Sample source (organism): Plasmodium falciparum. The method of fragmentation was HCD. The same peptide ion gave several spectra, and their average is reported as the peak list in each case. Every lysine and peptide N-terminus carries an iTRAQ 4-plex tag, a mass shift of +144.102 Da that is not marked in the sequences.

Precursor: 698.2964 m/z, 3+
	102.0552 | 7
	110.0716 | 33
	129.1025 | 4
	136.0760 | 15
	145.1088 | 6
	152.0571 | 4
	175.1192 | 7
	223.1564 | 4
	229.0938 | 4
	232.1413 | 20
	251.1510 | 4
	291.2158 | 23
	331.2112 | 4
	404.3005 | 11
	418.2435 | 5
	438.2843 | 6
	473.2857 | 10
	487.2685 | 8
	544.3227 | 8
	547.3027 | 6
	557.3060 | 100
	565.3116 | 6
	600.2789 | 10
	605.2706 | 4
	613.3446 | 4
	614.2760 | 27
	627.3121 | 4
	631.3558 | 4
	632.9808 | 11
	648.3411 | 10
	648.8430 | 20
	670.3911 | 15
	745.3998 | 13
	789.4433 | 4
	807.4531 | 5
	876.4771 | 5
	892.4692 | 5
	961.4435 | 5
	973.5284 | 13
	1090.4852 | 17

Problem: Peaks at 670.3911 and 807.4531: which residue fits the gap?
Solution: The gap equals 137.0620 and corresponds to histidine (H), which has a residue mass of 137.0589.

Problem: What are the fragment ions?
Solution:
175.1192 y1 +R
557.3060 y5
670.3911 y6 +I
807.4531 y7 +H
232.1413 b1 +S
331.2112 b2 +V
418.2435 b3 +S
565.3116 b4 +F
789.4433 y7-H2O
547.3027 b4-H2O
223.1564 int. HI-CO
251.1510 int. HI
102.0552 immonium E
110.0716 immonium H
145.1088 whole tag

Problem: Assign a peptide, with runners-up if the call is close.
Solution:
  SVSFS[Phospho]S[Phospho]EEEHIPVEGR, 98%

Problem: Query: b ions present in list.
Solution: b1, b2, b3 and b4.

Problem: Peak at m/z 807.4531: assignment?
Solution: Assignment for m/z 807.4531: y7, i.e. the last 7 residues (HIPVEGR), charge 1+.

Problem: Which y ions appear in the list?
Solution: y1, y5, y6 and y7.